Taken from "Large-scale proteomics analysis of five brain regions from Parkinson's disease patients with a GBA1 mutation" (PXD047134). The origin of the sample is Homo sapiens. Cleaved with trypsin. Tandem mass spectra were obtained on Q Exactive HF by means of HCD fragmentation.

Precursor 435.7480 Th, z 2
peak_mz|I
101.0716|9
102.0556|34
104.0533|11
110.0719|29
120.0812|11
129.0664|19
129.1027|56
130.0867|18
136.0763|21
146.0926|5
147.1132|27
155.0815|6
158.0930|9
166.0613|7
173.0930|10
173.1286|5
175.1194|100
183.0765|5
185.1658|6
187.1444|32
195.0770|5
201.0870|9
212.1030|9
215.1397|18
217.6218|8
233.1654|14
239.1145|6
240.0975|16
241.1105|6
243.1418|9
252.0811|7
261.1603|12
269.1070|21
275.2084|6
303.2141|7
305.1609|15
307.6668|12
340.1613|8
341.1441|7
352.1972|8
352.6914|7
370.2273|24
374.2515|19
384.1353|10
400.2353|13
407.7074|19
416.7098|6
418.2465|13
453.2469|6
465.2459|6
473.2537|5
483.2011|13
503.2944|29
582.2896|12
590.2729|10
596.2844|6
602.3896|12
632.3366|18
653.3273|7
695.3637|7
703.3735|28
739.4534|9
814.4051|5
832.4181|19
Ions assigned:
y1 +K 147.1132
y2 +K 275.2084
y5 +DVI 602.3896
y6 +H 739.4534
y6++ 370.2273
b2 +MH 269.1070
b3 +D 384.1353
b4 +V 483.2011
b5 +I 596.2844
y1-H2O 129.1027
y1-NH3 130.0867
a2 241.1105
internal HDVI 465.2459
imm M 104.0533
imm H 110.0719
Assignment: MHDVIKK
Posterior probability: 99%
Other candidates: nothing close
Mods: none
Calculated mass: 869.4793 Da
Precursor error: +2.5 ppm
Share of listed intensity explained: 27%
Bonds covered: 6 of 6
Protein match: Syntaxin-binding protein 1 (STXBP1, P61764)
Protein's organism: Homo sapiens
Measured neutral mass: 869.481 Da
Order not fixed by the main ion series: none